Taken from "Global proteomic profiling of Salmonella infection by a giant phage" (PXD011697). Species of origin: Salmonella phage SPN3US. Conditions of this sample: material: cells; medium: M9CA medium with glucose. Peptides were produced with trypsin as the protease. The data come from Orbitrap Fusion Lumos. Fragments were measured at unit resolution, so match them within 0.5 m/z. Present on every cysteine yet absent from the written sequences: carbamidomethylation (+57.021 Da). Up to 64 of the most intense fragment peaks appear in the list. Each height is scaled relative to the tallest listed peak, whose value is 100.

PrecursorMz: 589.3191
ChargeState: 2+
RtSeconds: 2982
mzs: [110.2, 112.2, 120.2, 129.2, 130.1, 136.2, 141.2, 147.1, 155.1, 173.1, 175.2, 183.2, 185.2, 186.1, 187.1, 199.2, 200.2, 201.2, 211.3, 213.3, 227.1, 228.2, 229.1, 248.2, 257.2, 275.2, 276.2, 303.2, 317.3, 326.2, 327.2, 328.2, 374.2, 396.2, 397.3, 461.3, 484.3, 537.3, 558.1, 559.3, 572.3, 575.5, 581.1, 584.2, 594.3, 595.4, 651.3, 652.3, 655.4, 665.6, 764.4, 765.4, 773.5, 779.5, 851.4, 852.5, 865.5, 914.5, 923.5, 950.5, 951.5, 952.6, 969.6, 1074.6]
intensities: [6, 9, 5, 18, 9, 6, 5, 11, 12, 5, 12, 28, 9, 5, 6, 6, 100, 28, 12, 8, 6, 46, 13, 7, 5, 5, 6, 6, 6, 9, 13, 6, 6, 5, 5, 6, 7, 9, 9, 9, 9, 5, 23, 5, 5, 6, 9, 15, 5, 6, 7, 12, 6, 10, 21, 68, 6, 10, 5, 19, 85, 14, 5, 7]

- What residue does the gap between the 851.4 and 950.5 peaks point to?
  The observed gap, 99.1, agrees with the residue mass of valine (V), 99.1.

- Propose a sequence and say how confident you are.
  NIVSLNYAQR, 0.99

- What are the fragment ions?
  y1 = 175.2, y2 = 303.2, y3 = 374.2, y4 = 537.3, y5 = 651.3, y5 2+ = 326.2, y6 = 764.4, y7 = 851.4, y8 = 950.5, b2 = 228.2, b3 = 327.2, b2-NH3 = 211.3, b4-H2O = 396.2, a2 = 200.2, Y immonium = 136.2

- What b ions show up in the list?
  b2 and b3.

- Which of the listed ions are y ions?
  y1, y2, y3, y4, y5, y6, y7 and y8.

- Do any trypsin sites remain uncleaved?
  It has none.

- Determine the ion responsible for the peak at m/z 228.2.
  m/z 228.2 is assigned as b2, that is, the first 2 residues (NI), charge 1+.